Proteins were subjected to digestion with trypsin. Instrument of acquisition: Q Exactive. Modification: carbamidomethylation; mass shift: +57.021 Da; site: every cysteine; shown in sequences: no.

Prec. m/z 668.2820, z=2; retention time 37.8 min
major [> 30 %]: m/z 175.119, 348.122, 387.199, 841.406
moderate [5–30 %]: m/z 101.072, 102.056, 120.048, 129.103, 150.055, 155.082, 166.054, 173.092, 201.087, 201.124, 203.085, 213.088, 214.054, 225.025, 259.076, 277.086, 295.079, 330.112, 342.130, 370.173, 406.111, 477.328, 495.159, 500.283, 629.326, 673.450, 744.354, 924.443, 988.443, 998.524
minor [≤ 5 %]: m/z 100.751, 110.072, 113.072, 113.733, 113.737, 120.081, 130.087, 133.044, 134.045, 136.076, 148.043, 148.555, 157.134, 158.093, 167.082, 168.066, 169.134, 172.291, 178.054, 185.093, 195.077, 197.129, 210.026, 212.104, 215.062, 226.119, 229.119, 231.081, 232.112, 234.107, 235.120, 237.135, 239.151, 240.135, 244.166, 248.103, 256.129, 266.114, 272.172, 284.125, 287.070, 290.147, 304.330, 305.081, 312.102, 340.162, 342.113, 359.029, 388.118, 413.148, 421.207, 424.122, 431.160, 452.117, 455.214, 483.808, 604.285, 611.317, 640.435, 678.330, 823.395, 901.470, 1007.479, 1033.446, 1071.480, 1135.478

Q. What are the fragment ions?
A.
* 175.119 = y1 +R
* 290.147 = y2 +D
* 387.199 = y3 +P
* 500.283 = y4 +L
* 629.326 = y5 +E
* 744.354 = y6 +D
* 841.406 = y7 +P
* 421.207 = y7^2+
* 988.443 = y8 +M(+15.99)
* 1135.478 = y9 +M(+15.99)
* 201.087 = b2 +AE
* 348.122 = b3 +M(+15.99)
* 495.159 = b4 +M(+15.99)
* 158.093 = y1-17
* 370.173 = y3-17
* 611.317 = y5-18
* 823.395 = y7-18
* 924.443 = y8-64
* 1071.480 = y9-64
* 284.125 = b3-64
* 330.112 = b3-18
* 431.160 = b4-64
* 173.092 = a2
* 185.093 = internal PD-28
* 213.088 = internal PD
* 259.076 = internal EM(+15.99)-18
* 277.086 = internal EM(+15.99)
* 295.079 = internal M(+15.99)M(+15.99)
* 342.130 = internal PDE
* 406.111 = internal EM(+15.99)M(+15.99)-18
* 424.122 = internal EM(+15.99)M(+15.99)
* 455.214 = internal PDEL
* 102.056 = immonium E

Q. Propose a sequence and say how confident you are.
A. AEM(+15.99)M(+15.99)PDELPDR (prob. 99%)

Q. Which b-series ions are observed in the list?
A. b2, b3 and b4.

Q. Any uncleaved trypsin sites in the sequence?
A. Missed sites: 0.

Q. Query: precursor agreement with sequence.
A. The theoretical m/z is 668.2814, which gives an error of +0.9 ppm.